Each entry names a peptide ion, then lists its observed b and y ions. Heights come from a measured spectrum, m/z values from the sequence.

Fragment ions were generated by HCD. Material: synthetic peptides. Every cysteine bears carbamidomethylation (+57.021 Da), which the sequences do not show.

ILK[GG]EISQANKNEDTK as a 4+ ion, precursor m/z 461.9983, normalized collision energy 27
m_z 147.11 i 14.0 id y1 / m_z 227.18 i 24.0 id b2 / m_z 235.16 i 4.0 id b3^2
m_z 248.16 i 86.0 id y2 / m_z 299.68 i 4.0 id b4^2 / m_z 356.22 i 5.0 id b5^2
m_z 363.19 i 5.0 id y3 / m_z 367.69 i 3.0 id y6^2 / m_z 378.85 i 3.0 id y10^3
m_z 399.74 i 3.0 id b6^2 / m_z 424.71 i 8.0 id y7^2 / m_z 460.23 i 33.0 id y8^2
m_z 469.31 i 5.0 id b3 / m_z 492.23 i 4.0 id y4 / m_z 524.26 i 19.0 id y9^2
m_z 540.27 i 54.0 id y13^3 / m_z 566.96 i 1.0 id b14^3 / m_z 567.77 i 100.0 id y10^2
m_z 577.97 i 52.0 id y14^3 / m_z 598.36 i 20.0 id b4 / m_z 606.27 i 13.0 id y5
m_z 624.31 i 26.0 id y11^2 / m_z 688.84 i 25.0 id y12^2 / m_z 711.44 i 5.0 id b5
m_z 734.37 i 8.0 id y6 / m_z 798.47 i 2.0 id b6 / m_z 809.91 i 5.0 id y13^2
m_z 848.41 i 6.0 id y7 / m_z 919.45 i 9.0 id y8 / m_z 1134.54 i 1.0 id y10

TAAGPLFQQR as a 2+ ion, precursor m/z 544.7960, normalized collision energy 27
m_z 173.09 i 76.0 id b2 / m_z 175.12 i 6.0 id y1 / m_z 244.13 i 24.0 id b3
m_z 301.15 i 16.0 id b4 / m_z 303.18 i 8.0 id y2 / m_z 394.72 i 100.0 id y6^2
m_z 423.24 i 48.0 id y7^2 / m_z 431.24 i 24.0 id y3 / m_z 458.75 i 44.0 id y8^2
m_z 494.27 i 8.0 id y9^2 / m_z 511.29 i 2.0 id b6 / m_z 578.30 i 44.0 id y4
m_z 691.39 i 13.0 id y5 / m_z 788.44 i 57.0 id y6 / m_z 845.46 i 62.0 id y7
m_z 916.50 i 60.0 id y8 / m_z 987.54 i 2.0 id y9

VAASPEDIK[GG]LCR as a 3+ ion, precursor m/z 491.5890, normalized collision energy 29
m_z 171.11 i 20.0 id b2 / m_z 175.12 i 5.0 id y1 / m_z 242.15 i 12.0 id b3
m_z 329.18 i 2.0 id b4 / m_z 335.15 i 9.0 id y2 / m_z 345.69 i 3.0 id y4^2
m_z 402.23 i 2.0 id y5^2 / m_z 448.23 i 15.0 id y3 / m_z 524.27 i 1.0 id y7^2
m_z 555.28 i 2.0 id b6 / m_z 572.79 i 100.0 id y8^2 / m_z 616.31 i 20.0 id y9^2
m_z 651.83 i 3.0 id y10^2 / m_z 670.30 i 2.0 id b7 / m_z 687.35 i 6.0 id y11^2
m_z 690.37 i 17.0 id y4 / m_z 803.46 i 8.0 id y5 / m_z 918.48 i 17.0 id y6
m_z 1047.53 i 8.0 id y7 / m_z 1144.58 i 10.0 id y8

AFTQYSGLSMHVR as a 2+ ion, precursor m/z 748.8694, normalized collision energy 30
m_z 175.12 i 11.0 id y1 / m_z 219.11 i 28.0 id b2 / m_z 274.19 i 6.0 id y2
m_z 320.16 i 10.0 id b3 / m_z 411.25 i 11.0 id y3 / m_z 448.22 i 2.0 id b4
m_z 525.26 i 3.0 id y9^2 / m_z 542.29 i 8.0 id y4 / m_z 589.29 i 5.0 id y10^2
m_z 611.28 i 4.0 id b5 / m_z 629.32 i 24.0 id y5 / m_z 639.82 i 11.0 id y11^2
m_z 713.35 i 2.0 id y12^2 / m_z 742.40 i 8.0 id y6 / m_z 799.42 i 46.0 id y7
m_z 868.42 i 2.0 id b8 / m_z 886.46 i 100.0 id y8 / m_z 1049.52 i 98.0 id y9
m_z 1177.58 i 21.0 id y10 / m_z 1278.63 i 20.0 id y11

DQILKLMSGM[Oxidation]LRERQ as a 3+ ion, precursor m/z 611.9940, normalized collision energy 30
m_z 147.08 i 8.0 id y1 / m_z 244.09 i 100.0 id b2 / m_z 357.18 i 44.0 id b3
m_z 470.26 i 8.0 id b4 / m_z 496.75 i 8.0 id y8^2 / m_z 562.27 i 24.0 id y9^2
m_z 618.81 i 56.0 id y10^2 / m_z 682.86 i 64.0 id y11^2 / m_z 711.44 i 4.0 id b6
m_z 739.40 i 76.0 id y12^2 / m_z 795.94 i 32.0 id y13^2

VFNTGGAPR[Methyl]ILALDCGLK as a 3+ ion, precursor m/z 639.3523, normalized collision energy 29
m_z 147.11 i 2.0 id y1 / m_z 247.14 i 11.0 id b2 / m_z 361.19 i 4.0 id b3
m_z 462.23 i 1.0 id b4 / m_z 477.25 i 6.0 id y4 / m_z 635.37 i 7.0 id y11^2
m_z 670.89 i 1.0 id y12^2 / m_z 699.40 i 10.0 id y13^2 / m_z 727.91 i 45.0 id y14^2
m_z 776.40 i 2.0 id y7 / m_z 778.43 i 35.0 id y15^2 / m_z 835.46 i 100.0 id y16^2
m_z 908.99 i 20.0 id y17^2

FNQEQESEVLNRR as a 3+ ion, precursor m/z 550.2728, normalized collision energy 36
m_z 175.12 i 76.0 id y1 / m_z 262.12 i 33.0 id b2 / m_z 329.21 i 19.0 id y5^2
m_z 331.22 i 6.0 id y2 / m_z 390.18 i 7.0 id b3 / m_z 393.73 i 6.0 id y6^2
m_z 437.25 i 57.0 id y7^2 / m_z 445.26 i 4.0 id y3 / m_z 501.77 i 42.0 id y8^2
m_z 565.80 i 93.0 id y9^2 / m_z 630.32 i 100.0 id y10^2 / m_z 657.42 i 11.0 id y5
m_z 694.35 i 99.0 id y11^2 / m_z 751.37 i 83.0 id y12^2 / m_z 873.49 i 6.0 id y7

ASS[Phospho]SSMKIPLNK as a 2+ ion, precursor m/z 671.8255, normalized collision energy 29
m_z 147.11 i 25.0 id y1 / m_z 159.08 i 3.0 id b2 / m_z 261.16 i 26.0 id y2
m_z 374.24 i 5.0 id y3 / m_z 471.29 i 100.0 id y4 / m_z 509.29 i 29.0 id y9^2
m_z 584.38 i 21.0 id y5 / m_z 592.79 i 12.0 id y10^2 / m_z 636.31 i 4.0 id y11^2
m_z 712.47 i 17.0 id y6 / m_z 759.27 i 8.0 id b7 / m_z 843.51 i 11.0 id y7
m_z 872.36 i 28.0 id b8 / m_z 930.54 i 10.0 id y8 / m_z 1017.58 i 31.0 id y9
m_z 1082.50 i 7.0 id b10 / m_z 1196.54 i 4.0 id b11

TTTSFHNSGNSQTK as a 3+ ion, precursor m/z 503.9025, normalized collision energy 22
m_z 203.10 i 18.0 id b2 / m_z 486.73 i 5.0 id y9^2 / m_z 560.26 i 9.0 id y10^2
m_z 577.29 i 1.0 id y5 / m_z 603.78 i 16.0 id y11^2 / m_z 634.32 i 2.0 id y6
m_z 654.30 i 100.0 id y12^2 / m_z 704.83 i 17.0 id y13^2 / m_z 721.35 i 2.0 id y7
m_z 835.39 i 3.0 id y8

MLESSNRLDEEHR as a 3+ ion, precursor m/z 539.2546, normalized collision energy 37
m_z 175.12 i 29.0 id y1 / m_z 245.13 i 13.0 id b2 / m_z 312.18 i 33.0 id y2
m_z 441.22 i 8.0 id y3 / m_z 534.76 i 1.0 id y8^2 / m_z 570.26 i 21.0 id y4
m_z 578.28 i 8.0 id y9^2 / m_z 621.79 i 52.0 id y10^2 / m_z 685.29 i 6.0 id y5
m_z 686.32 i 100.0 id y11^2 / m_z 742.86 i 55.0 id y12^2 / m_z 798.37 i 8.0 id y6

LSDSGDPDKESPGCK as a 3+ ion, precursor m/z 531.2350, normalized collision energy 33
m_z 147.11 i 7.0 id y1 / m_z 201.12 i 20.0 id b2 / m_z 307.14 i 7.0 id y2
m_z 316.15 i 2.0 id b3 / m_z 364.16 i 6.0 id y3 / m_z 403.20 i 4.0 id y7^2
m_z 460.71 i 2.0 id y8^2 / m_z 461.22 i 31.0 id y4 / m_z 509.24 i 70.0 id y9^2
m_z 548.25 i 16.0 id y5 / m_z 566.75 i 5.0 id y10^2 / m_z 575.23 i 2.0 id b6
m_z 595.26 i 11.0 id y11^2 / m_z 638.78 i 49.0 id y12^2 / m_z 677.29 i 12.0 id y6
m_z 696.29 i 60.0 id y13^2 / m_z 739.81 i 100.0 id y14^2 / m_z 805.39 i 9.0 id y7
m_z 920.41 i 6.0 id y8 / m_z 1017.47 i 32.0 id y9 / m_z 1132.49 i 2.0 id y10
m_z 1189.52 i 2.0 id y11

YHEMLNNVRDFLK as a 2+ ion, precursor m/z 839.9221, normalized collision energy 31
m_z 147.11 i 13.0 id y1 / m_z 260.20 i 4.0 id y2 / m_z 301.13 i 100.0 id b2
m_z 407.27 i 11.0 id y3 / m_z 430.17 i 60.0 id b3 / m_z 561.21 i 13.0 id b4
m_z 636.79 i 10.0 id b10^2 / m_z 674.30 i 8.0 id b5 / m_z 678.39 i 8.0 id y5
m_z 689.86 i 15.0 id y11^2 / m_z 710.33 i 28.0 id b11^2 / m_z 758.39 i 49.0 id y12^2
m_z 766.87 i 25.0 id b12^2 / m_z 777.46 i 7.0 id y6 / m_z 788.34 i 4.0 id b6
m_z 891.50 i 9.0 id y7 / m_z 1005.55 i 23.0 id y8 / m_z 1118.63 i 22.0 id y9
m_z 1157.55 i 5.0 id b9 / m_z 1249.67 i 40.0 id y10 / m_z 1272.58 i 8.0 id b10
m_z 1378.71 i 72.0 id y11 / m_z 1532.73 i 6.0 id b12

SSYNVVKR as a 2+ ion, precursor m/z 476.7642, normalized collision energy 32
m_z 175.07 i 21.0 id b2 / m_z 175.12 i 42.0 id y1 / m_z 303.21 i 14.0 id y2
m_z 308.20 i 8.0 id y5^2 / m_z 338.13 i 4.0 id b3 / m_z 389.73 i 33.0 id y6^2
m_z 402.28 i 52.0 id y3 / m_z 433.25 i 21.0 id y7^2 / m_z 452.18 i 8.0 id b4
m_z 501.35 i 44.0 id y4 / m_z 551.25 i 5.0 id b5 / m_z 615.39 i 100.0 id y5
m_z 778.46 i 58.0 id y6 / m_z 865.49 i 9.0 id y7